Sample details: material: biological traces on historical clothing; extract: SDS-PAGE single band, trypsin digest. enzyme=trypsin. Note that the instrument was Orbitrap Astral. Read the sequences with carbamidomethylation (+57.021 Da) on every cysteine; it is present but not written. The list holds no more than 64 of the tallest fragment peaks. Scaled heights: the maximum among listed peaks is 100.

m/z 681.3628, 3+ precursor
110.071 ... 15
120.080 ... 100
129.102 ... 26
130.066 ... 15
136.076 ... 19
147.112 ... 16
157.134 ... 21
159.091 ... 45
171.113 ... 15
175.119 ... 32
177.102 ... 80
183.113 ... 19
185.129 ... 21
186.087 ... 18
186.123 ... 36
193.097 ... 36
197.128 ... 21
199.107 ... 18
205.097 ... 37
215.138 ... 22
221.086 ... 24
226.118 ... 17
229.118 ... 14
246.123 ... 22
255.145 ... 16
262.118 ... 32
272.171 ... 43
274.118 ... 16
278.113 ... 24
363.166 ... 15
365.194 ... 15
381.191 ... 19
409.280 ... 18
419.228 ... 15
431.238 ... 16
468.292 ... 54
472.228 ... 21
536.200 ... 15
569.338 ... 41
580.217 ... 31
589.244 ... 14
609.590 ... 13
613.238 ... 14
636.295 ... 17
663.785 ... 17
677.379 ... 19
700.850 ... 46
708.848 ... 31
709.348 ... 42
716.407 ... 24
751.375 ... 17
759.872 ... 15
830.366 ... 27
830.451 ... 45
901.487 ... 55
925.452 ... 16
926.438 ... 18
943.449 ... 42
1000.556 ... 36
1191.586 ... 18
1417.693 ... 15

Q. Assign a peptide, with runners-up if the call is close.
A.
* WSSSGEPVLVVANFTPVPR | confident, 99%

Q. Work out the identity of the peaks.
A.
175.119 y1
272.171 y2
186.123 y3^2+
468.292 y4
569.338 y5
716.407 y6
830.451 y7
901.487 y8
1000.556 y9
274.118 b2
830.366 b8
943.449 b9
255.145 y2-NH3
246.123 a2
171.113 internal-VA
186.087 internal-AN
197.128 internal-PV
199.107 internal-TP
262.118 internal-NF
363.166 internal-NFT
409.280 internal-PVLV
120.080 imm(F)
159.091 imm(W)

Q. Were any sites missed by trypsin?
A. Count: 0.

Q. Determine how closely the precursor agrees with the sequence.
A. Error +1.6 ppm vs. calculated m/z 681.3617.